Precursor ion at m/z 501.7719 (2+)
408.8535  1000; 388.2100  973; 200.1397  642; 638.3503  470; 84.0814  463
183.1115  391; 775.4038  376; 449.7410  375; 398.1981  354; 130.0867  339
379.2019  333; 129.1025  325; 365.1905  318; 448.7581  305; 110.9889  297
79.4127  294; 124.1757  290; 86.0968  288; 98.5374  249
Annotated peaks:
- 84.0814: immonium K-NH3
- 86.0968: immonium L/I
- 129.1025: y1-H2O+
- 130.0867: y1-NH3+
- 200.1397: a2+
- 365.1905: b3+
- 379.2019: y6-H2O++
- 388.2100: y6++
- 638.3503: y5+
- 775.4038: y6+
Top candidate: NLHYKAEK
Assignment confidence: 90%
Other contenders: none found
Modifications: none
Chemical formula: C45H71N13O13
Monoisotopic mass: 1001.5294 Da
Share of listed intensity explained: 56%
Cleavages seen: 2 of 7
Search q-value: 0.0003
Protein: Ferredoxin--NADP reductase (BATR1942_20295, A0ABN3ZGN2)
Location: 142-149
Organism: Bacillus atrophaeus
Neutral mass: 1001.529 Da
Order not fixed by the main ion series: N1-L2, Y4-K8

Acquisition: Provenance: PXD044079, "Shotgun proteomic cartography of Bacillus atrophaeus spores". The specimen is from Bacillus atrophaeus ATCC 9372. Experimental condition: strain: ATCC 9372; material: spores; extract: SDS-PAGE single band, trypsin digest. Digestion: trypsin. Spectra from Q Exactive HF.